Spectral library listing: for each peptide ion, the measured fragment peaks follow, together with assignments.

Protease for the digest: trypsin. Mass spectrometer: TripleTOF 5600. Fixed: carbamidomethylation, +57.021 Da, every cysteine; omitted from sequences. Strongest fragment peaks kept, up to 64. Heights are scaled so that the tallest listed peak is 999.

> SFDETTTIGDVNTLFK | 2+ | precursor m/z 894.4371
(120.082,33) imm F
(207.111,39) a2
(235.109,68) b2
(245.075,52) internal-DE
(263.095,26)
(294.181,46) y2
(346.133,29)
(350.135,72) b3
(387.189,16) internal-TIGD
(388.155,20)
(407.269,25) y3
(415.174,34)
(451.184,26) a4
(470.229,16)
(472.285,29)
(479.176,20) b4
(490.300,98) y4-H2O
(508.311,26) y4
(510.248,23)
(533.266,26)
(552.245,20)
(554.285,20)
(562.195,20)
(580.225,42) b5
(582.294,29)
(622.359,40) y5
(627.244,26)
(645.245,46)
(663.255,38) b6-H2O
(675.299,16)
(681.263,36) b6
(721.429,36) y6
(728.294,39)
(746.302,88)
(747.318,30)
(764.313,56) b7-H2O
(777.394,23) y14^2
(782.318,44) b7
(830.607,29)
(836.444,84) y7
(841.367,31)
(859.380,94)
(873.293,46)
(877.396,153) b8-H2O
(878.413,33)
(878.958,36)
(879.625,20)
(885.436,47) precursor-H2O^2
(885.919,43) precursor-NH3^2
(952.422,39) b9
(1006.562,156) y9
(1067.447,28) b10
(1107.600,132) y10
(1135.644,76)
(1206.544,23)
(1208.643,158) y11
(1209.709,21)
(1309.699,98) y12
(1381.637,16) b13
(1438.712,21)
(1553.744,30) y14
(1751.843,47)
(1787.574,35)
(1787.867,999) precursor
Reliability: 99%